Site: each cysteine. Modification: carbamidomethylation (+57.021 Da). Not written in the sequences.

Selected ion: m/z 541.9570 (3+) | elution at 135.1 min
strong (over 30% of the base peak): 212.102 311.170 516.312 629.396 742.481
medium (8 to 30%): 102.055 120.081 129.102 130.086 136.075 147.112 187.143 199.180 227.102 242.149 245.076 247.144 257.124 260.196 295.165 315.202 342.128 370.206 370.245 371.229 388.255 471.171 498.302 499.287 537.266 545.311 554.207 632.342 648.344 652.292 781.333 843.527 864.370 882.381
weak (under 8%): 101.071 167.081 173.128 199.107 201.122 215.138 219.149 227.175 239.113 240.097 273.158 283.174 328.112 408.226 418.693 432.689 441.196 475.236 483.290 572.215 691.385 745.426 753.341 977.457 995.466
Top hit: PNVPEDETLIQQIK
Chance of being right: 99%
Error: -1.5 ppm
Explained intensity: 82%
Bond coverage: 12 of 13
Ions assigned: {"101.071": "imm Q", "102.055": "imm E", "129.102": "y1-H2O", "130.086": "y1-NH3", "147.112": "y1", "187.143": "internal TL-CO", "199.107": "internal PE-CO", "199.180": "internal LI-CO", "212.102": "b2", "215.138": "internal TL", "227.102": "internal PE", "227.175": "internal LI", "242.149": "internal IQ", "245.076": "internal ED", "257.124": "internal QQ", "260.196": "y2", "283.174": "a3", "311.170": "b3", "315.202": "y5++", "342.128": "internal PED", "370.206": "internal IQQ", "370.245": "y3-H2O", "371.229": "y3-NH3", "388.255": "y3", "408.226": "b4", "441.196": "internal VPED", "471.171": "internal PEDE", "483.290": "internal LIQQ", "498.302": "y4-H2O", "499.287": "y4-NH3", "516.312": "y4", "537.266": "b5", "572.215": "internal PEDET", "629.396": "y5", "648.344": "y11-H2O++", "652.292": "b6", "742.481": "y6", "753.341": "a7", "781.333": "b7", "843.527": "y7", "864.370": "b8-H2O", "882.381": "b8", "977.457": "b9-H2O", "995.466": "b9"}

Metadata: Species sampled: Homo sapiens. Conditions of this sample: material: colorectal tissue, microdissected cells (FFPE); clinical group: normal mucosa. Fragmentation was done with HCD.